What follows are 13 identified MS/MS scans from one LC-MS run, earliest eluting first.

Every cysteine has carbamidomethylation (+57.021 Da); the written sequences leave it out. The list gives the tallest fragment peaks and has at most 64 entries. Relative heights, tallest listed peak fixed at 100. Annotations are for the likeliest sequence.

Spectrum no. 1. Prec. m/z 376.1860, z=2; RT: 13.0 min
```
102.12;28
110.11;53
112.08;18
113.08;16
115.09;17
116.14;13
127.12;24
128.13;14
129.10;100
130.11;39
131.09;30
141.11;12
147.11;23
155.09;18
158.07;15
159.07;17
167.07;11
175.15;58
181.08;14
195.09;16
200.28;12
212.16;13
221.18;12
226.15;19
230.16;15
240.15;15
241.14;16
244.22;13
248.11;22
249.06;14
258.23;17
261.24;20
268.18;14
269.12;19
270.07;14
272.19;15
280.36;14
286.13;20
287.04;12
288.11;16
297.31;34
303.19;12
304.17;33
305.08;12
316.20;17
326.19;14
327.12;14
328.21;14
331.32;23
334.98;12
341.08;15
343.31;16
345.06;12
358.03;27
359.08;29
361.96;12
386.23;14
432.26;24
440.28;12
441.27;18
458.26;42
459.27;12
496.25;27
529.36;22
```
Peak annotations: y1 at 147.11 | y2 at 248.11 | y4 at 496.25 | y5++ at 297.31 | b2 at 159.07 | y1-H2O at 129.10 | b2-H2O at 141.11
Leading candidate: TGPTM(+15.99)TK (fairly high, 90%)
Mods: oxidation on M5 | Formula: C30H54N8O12S | Monoisotopic mass: 750.3582 Da | Backbone bonds with an ion: 4 of 6 | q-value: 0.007 | Source protein: Translation initiation factor IF-3, mitochondrial (Mtif3, Q9CZD5)

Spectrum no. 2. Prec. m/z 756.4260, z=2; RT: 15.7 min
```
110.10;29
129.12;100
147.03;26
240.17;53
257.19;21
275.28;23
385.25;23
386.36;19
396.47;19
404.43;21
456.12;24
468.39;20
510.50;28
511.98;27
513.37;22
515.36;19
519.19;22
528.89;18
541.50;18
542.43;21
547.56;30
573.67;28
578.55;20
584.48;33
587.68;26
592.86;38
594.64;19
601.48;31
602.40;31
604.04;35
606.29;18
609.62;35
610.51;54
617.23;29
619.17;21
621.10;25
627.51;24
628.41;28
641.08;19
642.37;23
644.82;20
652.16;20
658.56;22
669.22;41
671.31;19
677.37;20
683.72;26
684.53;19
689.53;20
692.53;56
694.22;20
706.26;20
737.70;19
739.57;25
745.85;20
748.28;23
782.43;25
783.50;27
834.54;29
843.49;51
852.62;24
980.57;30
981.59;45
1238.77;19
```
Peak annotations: y1 at 147.03 | y2 at 275.28 | y5 at 602.40 | y7 at 843.49 | y8 at 980.57 | y11++ at 692.53 | b5 at 669.22 | b6 at 782.43 | b8 at 981.59 | y1-H2O at 129.12 | y2-H2O at 257.19 | y3-H2O at 385.25 | y4-H2O at 513.37 | b4-NH3 at 515.36 | Imm-H at 110.10
Leading candidate: KFQQHIQAQQKK (fairly high, 95%)
Mods: none | Formula: C67H110N22O18 | Monoisotopic mass: 1510.8368 Da | Backbone bonds with an ion: 8 of 11 | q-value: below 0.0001 | Source protein: Serine/threonine-protein kinase TAO1 (Taok1, Q5F2E8)

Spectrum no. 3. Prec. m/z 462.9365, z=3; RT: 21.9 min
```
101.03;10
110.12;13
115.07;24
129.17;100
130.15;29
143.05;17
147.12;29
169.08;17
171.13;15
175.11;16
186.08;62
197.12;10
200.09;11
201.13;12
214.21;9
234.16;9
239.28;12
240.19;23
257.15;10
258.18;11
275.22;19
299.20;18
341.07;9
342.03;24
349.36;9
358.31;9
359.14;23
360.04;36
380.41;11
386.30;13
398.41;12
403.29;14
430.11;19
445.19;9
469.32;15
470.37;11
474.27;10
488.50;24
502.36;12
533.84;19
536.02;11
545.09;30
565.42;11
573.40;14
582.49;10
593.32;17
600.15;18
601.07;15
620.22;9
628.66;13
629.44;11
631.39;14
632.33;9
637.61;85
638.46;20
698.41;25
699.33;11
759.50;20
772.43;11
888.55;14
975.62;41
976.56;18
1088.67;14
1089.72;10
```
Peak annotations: y1 at 147.12 | y2 at 275.22 | y3 at 403.29 | y4 at 502.36 | y5 at 631.39 | y6 at 759.50 | y6++ at 380.41 | y7 at 888.55 | y8 at 975.62 | y8++ at 488.50 | y9 at 1088.67 | y9++ at 545.09 | y11++ at 637.61 | b2 at 171.13 | b3 at 299.20 | y1-H2O at 129.17 | y2-NH3 at 258.18 | y3-NH3 at 386.30 | a2 at 143.05 | y8 isotope at 976.56 | y9 isotope at 1089.72
Leading candidate: IGQLSEKEVQKK (high, 99%)
Mods: none | Formula: C60H107N17O20 | Monoisotopic mass: 1385.7878 Da | Backbone bonds with an ion: 11 of 11 | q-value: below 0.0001 | Source protein: Nexilin (Nexn, Q7TPW1)

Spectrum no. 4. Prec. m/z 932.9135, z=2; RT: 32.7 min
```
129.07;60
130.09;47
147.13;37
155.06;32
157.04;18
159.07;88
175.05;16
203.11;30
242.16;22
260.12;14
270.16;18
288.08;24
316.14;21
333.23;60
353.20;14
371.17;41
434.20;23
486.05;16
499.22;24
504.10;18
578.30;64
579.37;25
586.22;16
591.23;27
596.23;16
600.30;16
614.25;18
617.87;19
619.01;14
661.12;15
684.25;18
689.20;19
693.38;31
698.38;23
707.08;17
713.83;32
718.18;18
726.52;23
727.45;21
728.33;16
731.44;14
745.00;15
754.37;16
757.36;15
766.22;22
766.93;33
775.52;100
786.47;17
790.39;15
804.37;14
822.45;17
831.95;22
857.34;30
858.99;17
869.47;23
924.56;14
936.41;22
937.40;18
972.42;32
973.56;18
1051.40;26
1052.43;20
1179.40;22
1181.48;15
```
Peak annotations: y1 at 147.13 | y2 at 333.23 | y3 at 434.20 | y5 at 578.30 | y6 at 693.38 | y7 at 822.45 | y8 at 936.41 | y9 at 1051.40 | y12++ at 698.38 | y14++ at 775.52 | y15++ at 831.95 | b2 at 203.11 | b3 at 316.14 | b15++ at 766.93 | y1-H2O at 129.07 | y7-H2O at 804.37 | a2 at 175.05 | a3 at 288.08 | Imm-W at 159.07 | y5 isotope at 579.37 | y9 isotope at 1052.43
Leading candidate: SDLPGSEKDNEDGSTWK (high, 99%)
Mods: none | Formula: C77H117N21O33 | Monoisotopic mass: 1863.8123 Da | Backbone bonds with an ion: 11 of 16 | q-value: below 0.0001 | Source protein: Na(+)/H(+) exchange regulatory cofactor NHE-RF2 (Nherf2, Q9JHL1)

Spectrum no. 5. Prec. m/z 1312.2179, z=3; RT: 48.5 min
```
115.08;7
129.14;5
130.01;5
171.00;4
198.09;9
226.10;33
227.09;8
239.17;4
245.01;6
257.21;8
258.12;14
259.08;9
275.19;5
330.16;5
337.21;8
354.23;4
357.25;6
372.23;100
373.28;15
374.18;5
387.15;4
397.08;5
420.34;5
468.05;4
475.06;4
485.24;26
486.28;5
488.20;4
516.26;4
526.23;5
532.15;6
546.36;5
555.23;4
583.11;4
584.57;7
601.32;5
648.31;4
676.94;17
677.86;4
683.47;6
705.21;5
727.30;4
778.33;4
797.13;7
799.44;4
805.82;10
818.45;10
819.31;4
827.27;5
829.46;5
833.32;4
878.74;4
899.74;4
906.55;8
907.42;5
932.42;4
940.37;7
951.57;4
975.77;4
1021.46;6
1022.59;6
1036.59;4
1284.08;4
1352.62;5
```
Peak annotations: y2 at 275.19 | y3 at 372.23 | y4 at 485.24 | y5 at 584.57 | y6 at 683.47 | b4 at 397.08 | y2-H2O at 257.21 | y2-NH3 at 258.12 | y3-H2O at 354.23 | y3 isotope at 373.28 | y4 isotope at 486.28
Leading candidate: MAPPPKEVEEDSEDEEMSEDEDDSSGEEEVVIPQK (fairly high, 90%)
Mods: none | Formula: C160H248N38O73S2 | Monoisotopic mass: 3933.6303 Da | Backbone bonds with an ion: 6 of 34 | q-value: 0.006 | Source protein: Nucleolin (Ncl, P09405)

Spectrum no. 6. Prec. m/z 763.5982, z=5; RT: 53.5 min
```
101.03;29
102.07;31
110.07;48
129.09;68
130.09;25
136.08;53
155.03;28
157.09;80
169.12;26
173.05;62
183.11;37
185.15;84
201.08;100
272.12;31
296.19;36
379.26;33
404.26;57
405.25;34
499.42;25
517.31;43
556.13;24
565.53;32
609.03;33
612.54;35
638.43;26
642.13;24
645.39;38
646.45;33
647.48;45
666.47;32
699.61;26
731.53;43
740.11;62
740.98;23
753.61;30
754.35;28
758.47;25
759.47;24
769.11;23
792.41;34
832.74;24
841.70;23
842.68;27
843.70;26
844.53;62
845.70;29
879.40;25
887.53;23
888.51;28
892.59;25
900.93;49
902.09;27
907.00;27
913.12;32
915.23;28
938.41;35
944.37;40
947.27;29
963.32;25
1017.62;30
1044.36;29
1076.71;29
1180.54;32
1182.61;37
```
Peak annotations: y5 at 612.54 | y9 at 1182.61 | y12++ at 740.11 | y20++ at 1180.54 | b2 at 185.15 | b8++ at 499.42 | b16+++ at 647.48 | y1-H2O at 129.09 | y6-NH3 at 758.47 | a2 at 157.09 | y7 or y16++ at 938.41 | Imm-H at 110.07 | Imm-Y at 136.08
Leading candidate: LALEQQQWLHAHHPLHSVPLPAQEDYYSHLKK (fairly high, 90%)
Mods: none | Formula: C176H261N49O47 | Monoisotopic mass: 3812.9539 Da | Backbone bonds with an ion: 7 of 31 | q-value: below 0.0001 | Source protein: Atrophin-1 (Atn1, O35126)

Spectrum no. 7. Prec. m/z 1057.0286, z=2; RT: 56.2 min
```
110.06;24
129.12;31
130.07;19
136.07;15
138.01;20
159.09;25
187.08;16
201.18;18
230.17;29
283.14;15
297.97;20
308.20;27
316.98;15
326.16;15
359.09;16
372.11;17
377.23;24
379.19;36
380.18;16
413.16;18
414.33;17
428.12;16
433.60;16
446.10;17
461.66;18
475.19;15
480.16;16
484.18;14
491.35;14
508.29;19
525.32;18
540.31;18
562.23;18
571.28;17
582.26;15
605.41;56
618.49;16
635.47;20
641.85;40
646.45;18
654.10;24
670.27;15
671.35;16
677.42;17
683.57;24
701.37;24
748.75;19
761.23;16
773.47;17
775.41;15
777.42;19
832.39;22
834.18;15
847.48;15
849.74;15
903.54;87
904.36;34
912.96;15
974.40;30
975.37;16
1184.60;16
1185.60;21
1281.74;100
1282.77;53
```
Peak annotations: y5 at 491.35 | y7 at 677.42 | y9 at 903.54 | y10 at 974.40 | y12 at 1184.60 | y13 at 1281.74 | b2 at 159.09 | b3 at 230.17 | b4 at 377.23 | b9 at 832.39 | y1-H2O at 129.12 | b4-H2O at 359.09 | b8-H2O at 701.37 | y9 isotope at 904.36 | y10 isotope at 975.37 | y13 isotope at 1282.77
Leading candidate: TGAM(+15.99)STGPLPPLAPEGESVASK (fairly high, 90%)
Mods: oxidation on M4 | Formula: C90H149N23O33S | Monoisotopic mass: 2112.0409 Da | Backbone bonds with an ion: 9 of 21 | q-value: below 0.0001

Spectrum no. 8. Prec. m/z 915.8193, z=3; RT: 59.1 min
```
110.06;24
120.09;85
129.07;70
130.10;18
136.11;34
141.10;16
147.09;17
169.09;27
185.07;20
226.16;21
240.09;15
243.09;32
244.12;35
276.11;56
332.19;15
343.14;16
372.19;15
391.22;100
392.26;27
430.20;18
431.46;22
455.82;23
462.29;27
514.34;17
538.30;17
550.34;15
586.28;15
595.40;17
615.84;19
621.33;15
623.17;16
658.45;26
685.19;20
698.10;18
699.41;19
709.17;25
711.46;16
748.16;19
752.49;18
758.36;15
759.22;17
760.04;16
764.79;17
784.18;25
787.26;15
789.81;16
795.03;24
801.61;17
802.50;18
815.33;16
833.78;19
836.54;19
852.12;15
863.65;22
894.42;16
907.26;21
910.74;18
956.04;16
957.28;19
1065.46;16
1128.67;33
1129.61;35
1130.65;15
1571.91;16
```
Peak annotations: y1 at 147.09 | y3 at 332.19 | y4 at 431.46 | y6 at 658.45 | y11 at 1129.61 | y17 at 1571.91 | y25++ at 1128.67 | b2 at 276.11 | b3 at 391.22 | b8 at 802.50 | b16++ at 709.17 | b17++ at 759.22 | y1-H2O at 129.07 | Imm-F at 120.09 | b3 isotope at 392.26 | y11 isotope at 1130.65
Leading candidate: FQDVPSAGGESVAGGGTVATALDKVVGKK (fairly high, 90%)
Mods: none | Formula: C119H197N33O41 | Monoisotopic mass: 2744.4345 Da | Backbone bonds with an ion: 12 of 28 | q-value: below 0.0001 | Source protein: Calpastatin (Cast, P51125)

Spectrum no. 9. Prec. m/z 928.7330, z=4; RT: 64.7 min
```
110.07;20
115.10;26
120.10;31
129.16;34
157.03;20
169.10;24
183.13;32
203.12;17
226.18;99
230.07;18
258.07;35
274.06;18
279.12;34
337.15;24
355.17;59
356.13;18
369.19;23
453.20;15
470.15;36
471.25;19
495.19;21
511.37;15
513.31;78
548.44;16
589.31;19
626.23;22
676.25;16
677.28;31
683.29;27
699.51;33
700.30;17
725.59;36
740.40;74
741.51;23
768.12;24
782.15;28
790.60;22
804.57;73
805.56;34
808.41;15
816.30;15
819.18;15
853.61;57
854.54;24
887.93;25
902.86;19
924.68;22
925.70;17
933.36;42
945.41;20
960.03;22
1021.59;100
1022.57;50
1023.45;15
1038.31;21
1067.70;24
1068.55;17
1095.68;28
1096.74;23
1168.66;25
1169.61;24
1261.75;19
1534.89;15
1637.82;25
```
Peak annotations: y3 at 369.19 | y5 at 626.23 | y6 at 683.29 | y7 at 740.40 | y10 at 1021.59 | y11 at 1168.66 | y15 at 1637.82 | b5 at 513.31 | b14++ at 699.51 | b16++ at 804.57 | b18++ at 933.36 | b20++ at 1038.31 | b30-H2O++ at 1534.89 | y10++ or y4-H2O at 511.37 | Imm-F at 120.10 | y7 isotope at 741.51 | y10 isotope at 1022.57
Leading candidate: SAPKEPPGLPRPLGPLPCPIPQEDFPALGGPCPPR (fairly high, 90%)
Mods: only the fixed ones | Formula: C168H263N45O46S2 | Monoisotopic mass: 3710.9065 Da | Backbone bonds with an ion: 11 of 34 | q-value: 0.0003 | Source protein: E3 ubiquitin-protein ligase ZNF598 (Znf598, Q80YR4)

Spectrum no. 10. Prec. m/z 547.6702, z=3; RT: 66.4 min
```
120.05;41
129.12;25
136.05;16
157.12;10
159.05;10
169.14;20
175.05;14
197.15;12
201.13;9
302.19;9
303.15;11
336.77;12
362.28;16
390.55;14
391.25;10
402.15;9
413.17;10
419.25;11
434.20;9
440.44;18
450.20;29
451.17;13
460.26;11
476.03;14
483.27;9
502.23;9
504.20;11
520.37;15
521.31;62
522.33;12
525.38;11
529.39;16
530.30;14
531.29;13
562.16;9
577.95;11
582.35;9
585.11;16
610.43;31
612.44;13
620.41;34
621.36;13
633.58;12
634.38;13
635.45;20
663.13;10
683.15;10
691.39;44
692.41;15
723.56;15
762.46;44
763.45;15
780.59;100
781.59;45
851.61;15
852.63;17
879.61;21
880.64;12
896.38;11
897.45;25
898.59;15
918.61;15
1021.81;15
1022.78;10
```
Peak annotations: y1 at 175.05 | y3 at 303.15 | y4 at 450.20 | y5 at 521.31 | y6 at 620.41 | y7 at 691.39 | y8 at 762.46 | y10 at 918.61 | y10++ at 460.26 | b6 at 610.43 | b7 at 723.56 | b7++ at 362.28 | b8 at 780.59 | b8++ at 391.25 | b9 at 879.61 | b9++ at 440.44 | b10++ at 476.03 | y1-H2O at 157.12 | a1 at 129.12 | a5 at 525.38 | Imm-F at 120.05 | y5 isotope at 522.33 | y6 isotope at 621.36 | y7 isotope at 692.41 | y8 isotope at 763.45 | b8 isotope at 781.59 | b9 isotope at 880.64
Leading candidate: RLLAVGLGVAAVAFAGR (high, 99%)
Mods: none | Formula: C75H129N23O18 | Monoisotopic mass: 1639.9886 Da | Backbone bonds with an ion: 10 of 16 | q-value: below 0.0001 | Source protein: DnaJ homolog subfamily C member 15 (Dnajc15, Q78YY6)

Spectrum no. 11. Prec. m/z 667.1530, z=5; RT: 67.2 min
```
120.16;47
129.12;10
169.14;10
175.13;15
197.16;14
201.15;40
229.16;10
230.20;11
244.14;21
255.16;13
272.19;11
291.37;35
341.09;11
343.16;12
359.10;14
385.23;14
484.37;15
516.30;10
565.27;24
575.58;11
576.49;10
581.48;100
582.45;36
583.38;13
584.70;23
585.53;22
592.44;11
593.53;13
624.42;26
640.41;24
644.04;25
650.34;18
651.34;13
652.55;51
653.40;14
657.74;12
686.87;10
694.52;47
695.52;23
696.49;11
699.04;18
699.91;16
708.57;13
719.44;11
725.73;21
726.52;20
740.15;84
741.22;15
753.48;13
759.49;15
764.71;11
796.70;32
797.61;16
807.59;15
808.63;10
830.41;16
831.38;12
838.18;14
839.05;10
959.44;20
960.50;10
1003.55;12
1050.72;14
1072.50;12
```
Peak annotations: y1 at 175.13 | y2 at 272.19 | y3 at 385.23 | y4 at 484.37 | y5 at 581.48 | y5++ at 291.37 | y6 at 694.52 | y7 at 807.59 | b6 at 592.44 | b14++ at 740.15 | b15++ at 796.70 | y2-NH3 at 255.16 | y13++ or b20+++ at 699.04 | Imm-F at 120.16 | y5 isotope at 582.45 | y6 isotope at 695.52 | y7 isotope at 808.63
Leading candidate: AALQHAHAHSSGYFITQDSAFGNLILPVLPR (fairly high, 90%)
Mods: none | Formula: C152H231N43O42 | Monoisotopic mass: 3330.7262 Da | Backbone bonds with an ion: 10 of 30 | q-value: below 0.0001 | Source protein: SOSS complex subunit C (Inip, Q3TXT3)

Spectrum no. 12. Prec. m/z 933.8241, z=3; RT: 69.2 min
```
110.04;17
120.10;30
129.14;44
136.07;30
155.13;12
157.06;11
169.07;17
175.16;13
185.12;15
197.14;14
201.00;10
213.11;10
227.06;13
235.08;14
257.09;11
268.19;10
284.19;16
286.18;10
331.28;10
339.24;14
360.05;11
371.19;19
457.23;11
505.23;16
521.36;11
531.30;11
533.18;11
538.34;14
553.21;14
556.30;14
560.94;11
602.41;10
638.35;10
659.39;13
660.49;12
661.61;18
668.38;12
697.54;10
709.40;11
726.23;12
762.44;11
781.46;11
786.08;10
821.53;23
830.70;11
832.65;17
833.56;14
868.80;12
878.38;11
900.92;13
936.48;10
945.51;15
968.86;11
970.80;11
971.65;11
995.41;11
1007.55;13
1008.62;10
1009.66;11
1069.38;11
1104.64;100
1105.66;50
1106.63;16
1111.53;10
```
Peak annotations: y1 at 175.16 | y7 at 821.53 | y8 at 936.48 | y9 at 1007.55 | y10 at 1104.64 | b5 at 457.23 | b6 at 556.30 | b9 at 945.51 | b6-H2O at 538.34 | Imm-F at 120.10 | Imm-Y at 136.07 | y9 isotope at 1008.62 | y10 isotope at 1105.66
Leading candidate: AAEKGVYIIGSSGFDSIPADLGVLYTR (fairly high, 90%)
Mods: none | Formula: C127H199N31O40 | Monoisotopic mass: 2798.4491 Da | Backbone bonds with an ion: 8 of 26 | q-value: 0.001 | Source protein: Saccharopine dehydrogenase-like oxidoreductase (Sccpdh, Q8R127)

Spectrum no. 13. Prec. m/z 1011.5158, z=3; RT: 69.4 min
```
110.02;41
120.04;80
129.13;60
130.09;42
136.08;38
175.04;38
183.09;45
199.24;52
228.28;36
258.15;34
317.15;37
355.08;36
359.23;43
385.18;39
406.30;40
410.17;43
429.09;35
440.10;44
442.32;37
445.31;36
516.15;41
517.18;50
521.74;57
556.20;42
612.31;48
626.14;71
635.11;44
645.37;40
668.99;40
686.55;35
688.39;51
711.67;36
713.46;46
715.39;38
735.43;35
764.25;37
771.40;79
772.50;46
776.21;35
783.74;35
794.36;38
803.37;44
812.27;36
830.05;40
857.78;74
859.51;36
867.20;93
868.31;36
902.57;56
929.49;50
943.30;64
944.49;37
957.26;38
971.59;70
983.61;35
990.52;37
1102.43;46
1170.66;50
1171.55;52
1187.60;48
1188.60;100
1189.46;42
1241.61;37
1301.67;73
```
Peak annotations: y3 at 359.23 | y6 at 688.39 | y7 at 803.37 | y8 at 902.57 | y11 at 1187.60 | b7 at 713.46 | b9 at 971.59 | b11 at 1170.66 | b16++ at 867.20 | y1-H2O at 129.13 | Imm-F at 120.04
Leading candidate: FRTGPPGEEAQVTSQFIADVVDNSQVIK (fairly high, 90%)
Mods: none | Formula: C133H210N36O45 | Monoisotopic mass: 3031.5251 Da | Backbone bonds with an ion: 9 of 27 | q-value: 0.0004 | Source protein: Exosome complex component RRP43 (Exosc8, Q9D753)

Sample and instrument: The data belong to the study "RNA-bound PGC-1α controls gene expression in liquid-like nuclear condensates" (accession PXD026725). Derived from Mus musculus. The study asks how the C-terminal domain of the transcriptional coactivator PGC-1α binds RNA and assembles protein complexes in muscle cells. Recombinant His-tagged PGC-1α CTD was used to pull down interacting proteins from C2C12 myotube nuclear extracts, with or without RNase treatment, against no-bait controls; TMT proteomics was also performed. Peptides were produced with trypsin as the protease. The fragment scans are low resolution (about ±0.5 m/z).